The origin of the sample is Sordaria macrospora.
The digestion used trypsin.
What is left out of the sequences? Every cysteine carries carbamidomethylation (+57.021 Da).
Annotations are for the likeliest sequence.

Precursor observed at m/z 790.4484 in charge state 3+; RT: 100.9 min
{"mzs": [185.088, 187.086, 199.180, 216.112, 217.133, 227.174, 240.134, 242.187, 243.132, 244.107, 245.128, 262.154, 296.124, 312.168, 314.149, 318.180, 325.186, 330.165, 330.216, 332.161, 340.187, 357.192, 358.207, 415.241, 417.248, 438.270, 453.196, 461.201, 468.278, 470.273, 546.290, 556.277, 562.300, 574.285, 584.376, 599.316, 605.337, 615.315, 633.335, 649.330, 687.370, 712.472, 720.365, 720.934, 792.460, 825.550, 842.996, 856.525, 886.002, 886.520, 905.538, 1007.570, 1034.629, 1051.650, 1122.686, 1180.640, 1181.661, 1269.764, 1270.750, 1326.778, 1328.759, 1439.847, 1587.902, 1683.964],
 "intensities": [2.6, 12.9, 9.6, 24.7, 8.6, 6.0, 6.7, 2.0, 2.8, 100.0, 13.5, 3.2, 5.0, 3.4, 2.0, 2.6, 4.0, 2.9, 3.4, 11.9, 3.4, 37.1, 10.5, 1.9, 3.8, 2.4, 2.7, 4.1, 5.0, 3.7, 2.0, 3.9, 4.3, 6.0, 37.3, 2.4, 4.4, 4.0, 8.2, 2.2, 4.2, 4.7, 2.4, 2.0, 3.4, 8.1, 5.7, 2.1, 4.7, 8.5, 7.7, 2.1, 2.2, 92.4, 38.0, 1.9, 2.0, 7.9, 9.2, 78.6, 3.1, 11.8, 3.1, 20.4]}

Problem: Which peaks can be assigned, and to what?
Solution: b2 = 244.107, y9 = 1051.650, y12 = 1326.778, y10 = 1122.686, y5 = 584.376, b3 = 357.192, a2 = 216.112, y15 = 1683.964, internal-PF = 245.128, internal-SPF = 332.161, y13 = 1439.847, internal-LL-CO = 199.180, internal-PF-CO = 217.133, internal-PFIGFA = 633.335, y7 = 825.550, y11 = 1269.764, internal-LL = 227.174, internal-PELK = 468.278, y6 = 712.472, y16++ = 886.002, internal-PFIGF = 562.300, internal-ESPF = 461.201, internal-PNL = 325.186, b4 = 470.273, internal-PEL = 340.187, internal-LES = 330.165, internal-LE = 243.132, internal-FIG = 318.180, internal-PNLL = 438.270, b5 = 599.316, y9-NH3 = 1034.629, y2-H2O = 242.187, internal-SPF-H2O = 314.149

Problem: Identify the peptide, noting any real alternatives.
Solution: GWLLESPFIGFAPELKPNLLK, probability 99%

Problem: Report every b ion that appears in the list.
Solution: b2, b3, b4 and b5.

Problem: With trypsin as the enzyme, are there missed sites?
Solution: No site was missed.

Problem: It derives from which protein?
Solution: Serine aminopeptidase S33 domain-containing protein (SMACR_06635, A0A8S8ZP31), residues 137 to 157.